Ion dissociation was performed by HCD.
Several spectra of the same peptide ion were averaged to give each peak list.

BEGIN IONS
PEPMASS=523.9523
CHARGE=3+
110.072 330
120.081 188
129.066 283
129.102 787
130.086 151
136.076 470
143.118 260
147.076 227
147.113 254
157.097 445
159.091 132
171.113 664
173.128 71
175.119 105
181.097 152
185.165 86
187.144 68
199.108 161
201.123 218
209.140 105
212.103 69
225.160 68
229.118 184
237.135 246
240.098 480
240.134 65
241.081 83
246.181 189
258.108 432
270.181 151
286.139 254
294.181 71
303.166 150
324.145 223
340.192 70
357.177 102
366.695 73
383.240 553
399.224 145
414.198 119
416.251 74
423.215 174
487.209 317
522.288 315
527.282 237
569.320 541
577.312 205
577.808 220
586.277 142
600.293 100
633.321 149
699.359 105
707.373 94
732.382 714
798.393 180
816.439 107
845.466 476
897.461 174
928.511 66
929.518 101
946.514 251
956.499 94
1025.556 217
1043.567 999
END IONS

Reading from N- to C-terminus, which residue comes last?
That is lysine (K).

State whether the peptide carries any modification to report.
Modifications to report: none.

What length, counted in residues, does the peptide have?
Its length is 13 residues.

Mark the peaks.
147.113 y1 +K, 246.181 y2 +V, 383.240 y3 +H, 569.320 y4 +W, 732.382 y5 +Y, 366.695 y5 2+, 845.466 y6 +L, 946.514 y7 +T, 1043.567 y8 +P, 522.288 y8 2+, 171.113 b2 +LG, 270.181 b3 +V, 399.224 b4 +E, 527.282 b5 +Q, 129.102 y1-H2O, 130.086 y1-NH3, 928.511 y7-H2O, 1025.556 y8-H2O, 577.312 y9-H2O 2+, 577.808 y9-NH3 2+, 707.373 b7-H2O, 143.118 a2, 157.097 internal GV, 181.097 internal PT-H2O, 199.108 internal PT, 201.123 internal VE-CO, 209.140 internal HV-CO, 229.118 internal VE, 237.135 internal HV, 240.098 internal EQ-H2O, 258.108 internal EQ, 286.139 internal GVE, 324.145 internal WH, 357.177 internal VEQ, 414.198 internal GVEQ, 423.215 internal WHV, 487.209 internal YWH, 586.277 internal YWHV, 600.293 internal LYWH, 798.393 internal PTLYWH, 110.072 imm(H), 136.076 imm(Y), 159.091 imm(W)

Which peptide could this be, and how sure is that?
LGVEQPTLYWHVK
Posterior probability: 0.99